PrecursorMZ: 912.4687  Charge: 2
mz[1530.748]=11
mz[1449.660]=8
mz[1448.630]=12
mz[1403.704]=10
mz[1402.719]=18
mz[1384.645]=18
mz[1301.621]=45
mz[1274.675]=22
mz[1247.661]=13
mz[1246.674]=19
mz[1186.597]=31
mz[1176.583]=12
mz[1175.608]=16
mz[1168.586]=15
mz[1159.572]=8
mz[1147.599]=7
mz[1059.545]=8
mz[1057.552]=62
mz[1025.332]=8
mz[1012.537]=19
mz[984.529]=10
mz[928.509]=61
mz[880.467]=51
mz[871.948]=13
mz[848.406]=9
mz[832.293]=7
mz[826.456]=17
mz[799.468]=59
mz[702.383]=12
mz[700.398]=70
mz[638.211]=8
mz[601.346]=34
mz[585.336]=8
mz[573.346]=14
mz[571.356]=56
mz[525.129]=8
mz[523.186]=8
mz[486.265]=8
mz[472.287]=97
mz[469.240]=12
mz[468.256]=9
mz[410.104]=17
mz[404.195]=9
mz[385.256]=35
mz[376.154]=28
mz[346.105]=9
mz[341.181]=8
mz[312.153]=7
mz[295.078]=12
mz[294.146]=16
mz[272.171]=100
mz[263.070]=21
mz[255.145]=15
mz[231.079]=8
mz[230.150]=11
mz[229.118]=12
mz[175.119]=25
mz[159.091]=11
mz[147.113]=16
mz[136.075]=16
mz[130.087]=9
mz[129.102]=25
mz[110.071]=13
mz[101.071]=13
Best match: RPTFVPQWYVQQM(ox)K
Reliability: good
Next best: none in contention
Formula: C85H126N22O21S
Calculated mass: 1822.9189 Da
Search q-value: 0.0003
Species: Homo sapiens
Residues whose order the peaks leave open: R1-V5, P6-Q7
Annotation:
  147.113 y1
  294.146 y2
  601.346 b5
  826.456 b7
  1012.537 b8
  1175.608 b9
  1274.675 b10
  1402.719 b11
  129.102 y1-H2O
  130.087 y1-NH3
  230.150 y2-CH4SO
  404.195 y3-H2O
  486.265 y4-CH4SO
  585.336 y5-CH4SO
  573.346 a5
  1147.599 a9
  1246.674 a10
  880.467 prec-CH4SO++
  101.071 Imm-Q
  136.075 Imm-Y
  159.091 Imm-W

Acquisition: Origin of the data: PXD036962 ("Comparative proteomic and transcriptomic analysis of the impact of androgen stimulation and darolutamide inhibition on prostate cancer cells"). The sample originates from Homo sapiens. Recorded for this sample: strain: VCaP; material: prostate cancer cell line. Digestion protease: trypsin. Instrument used: Q Exactive Plus. Fragmentation used: HCD.